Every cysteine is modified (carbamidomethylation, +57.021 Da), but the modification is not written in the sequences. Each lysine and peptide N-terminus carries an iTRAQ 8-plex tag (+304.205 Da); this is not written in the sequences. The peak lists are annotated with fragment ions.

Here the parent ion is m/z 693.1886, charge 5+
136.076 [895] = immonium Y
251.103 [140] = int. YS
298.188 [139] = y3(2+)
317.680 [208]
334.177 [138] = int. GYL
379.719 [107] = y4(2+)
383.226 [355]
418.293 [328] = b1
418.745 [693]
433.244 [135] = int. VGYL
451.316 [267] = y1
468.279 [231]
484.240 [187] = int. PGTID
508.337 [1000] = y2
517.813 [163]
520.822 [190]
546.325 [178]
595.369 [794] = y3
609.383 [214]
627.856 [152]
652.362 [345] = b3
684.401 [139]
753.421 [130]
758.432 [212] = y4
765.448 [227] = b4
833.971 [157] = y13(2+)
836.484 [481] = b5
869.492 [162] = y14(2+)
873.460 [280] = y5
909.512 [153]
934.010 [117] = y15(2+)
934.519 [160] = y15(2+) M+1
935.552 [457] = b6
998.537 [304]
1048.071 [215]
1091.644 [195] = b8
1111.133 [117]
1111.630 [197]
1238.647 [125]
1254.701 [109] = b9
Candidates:
1. ISM[+15.9949]LAVVGYLVQEAGVRLPGTIDYSGK at M+1, strong, 90%
Modifications: oxidation on M3; Elemental formula: C142[13C]14H258N38[15N]2O45S; Explained intensity: 65%; Observed mass: 3460.907 Da (M+1 peak)

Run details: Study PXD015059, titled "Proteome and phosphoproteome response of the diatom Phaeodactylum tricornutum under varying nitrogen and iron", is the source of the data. The biological material was derived from Phaeodactylum tricornutum. Cleaved with trypsin. Instrument used: LTQ Orbitrap Velos.